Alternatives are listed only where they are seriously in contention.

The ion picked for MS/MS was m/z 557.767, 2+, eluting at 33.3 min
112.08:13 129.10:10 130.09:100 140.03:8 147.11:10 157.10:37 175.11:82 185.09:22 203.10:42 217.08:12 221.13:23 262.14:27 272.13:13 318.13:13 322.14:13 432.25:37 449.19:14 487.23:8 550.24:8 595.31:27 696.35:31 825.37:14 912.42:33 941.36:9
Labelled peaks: y1 +K (147.11), y2 +D (262.14), y4 +GL (432.25), y5 +Y (595.31), y6 +T (696.35), y8 +SE (912.42), b2 +TT (203.10), y1-H2O (129.10), y1-NH3 (130.09), b2-H2O (185.09), b3-H2O (272.13), a2 (175.11), internal-SE (217.08), internal-TSE (318.13), internal-TYG (322.14)
Candidate: TTSETYGLDK
Match probability: 0.99
Mods: none | Calculated monoisotopic mass: 1113.5190 Da | Intensity explained: 78% | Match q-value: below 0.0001

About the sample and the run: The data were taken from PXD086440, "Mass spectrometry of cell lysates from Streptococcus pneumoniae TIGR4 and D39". The study covers Streptococcus pneumoniae TIGR4 and Streptococcus pneumoniae D39. The sample: strain: TIGR4; genotype: wild type; material: cell lysate; extract: size-exclusion fractions 4-5, >10 kDa, SDS-PAGE band. Digested with trypsin. For these measurements the instrument was Q Exactive HF.